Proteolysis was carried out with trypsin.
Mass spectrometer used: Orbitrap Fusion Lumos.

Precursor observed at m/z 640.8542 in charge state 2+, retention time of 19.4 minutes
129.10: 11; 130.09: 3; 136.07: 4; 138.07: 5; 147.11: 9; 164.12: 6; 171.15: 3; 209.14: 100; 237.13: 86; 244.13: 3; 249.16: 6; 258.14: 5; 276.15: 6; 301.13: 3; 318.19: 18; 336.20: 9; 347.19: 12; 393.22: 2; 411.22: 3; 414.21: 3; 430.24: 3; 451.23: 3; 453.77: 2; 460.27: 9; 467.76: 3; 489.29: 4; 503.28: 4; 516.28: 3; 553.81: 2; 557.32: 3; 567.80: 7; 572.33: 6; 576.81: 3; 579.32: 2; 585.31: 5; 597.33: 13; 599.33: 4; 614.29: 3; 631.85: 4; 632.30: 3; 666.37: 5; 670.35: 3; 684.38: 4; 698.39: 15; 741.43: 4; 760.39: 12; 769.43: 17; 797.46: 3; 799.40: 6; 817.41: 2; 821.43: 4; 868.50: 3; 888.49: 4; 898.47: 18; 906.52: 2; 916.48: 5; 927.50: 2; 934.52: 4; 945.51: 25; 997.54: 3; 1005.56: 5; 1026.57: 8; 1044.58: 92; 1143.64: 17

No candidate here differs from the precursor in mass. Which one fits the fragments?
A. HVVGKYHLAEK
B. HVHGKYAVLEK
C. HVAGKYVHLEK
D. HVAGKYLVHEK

A

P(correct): 99%
Peaks accounted for: 147.11 y1 +K, 276.15 y2 +E, 347.19 y3 +A, 460.27 y4 +L, 597.33 y5 +H, 760.39 y6 +Y, 888.49 y7 +K, 945.51 y8 +G, 1044.58 y9 +V, 1143.64 y10 +V, 572.33 y10++, 237.13 b2 +HV, 336.20 b3 +V, 393.22 b4 +G, 684.38 b6 +KY, 821.43 b7 +H, 411.22 b7++, 934.52 b8 +L, 467.76 b8++, 1005.56 b9 +A, 503.28 b9++, 567.80 b10++ +E, 129.10 y1-H2O, 130.09 y1-NH3, 258.14 y2-H2O, 579.32 y5-H2O, 927.50 y8-H2O, 1026.57 y9-H2O, 318.19 b3-H2O, 666.37 b6-H2O, 209.14 a2, 906.52 a8, 631.85 precursor-H2O++, 301.13 int(YH), 414.21 int(YHL), 451.23 int(HLAE), 136.07 Imm-Y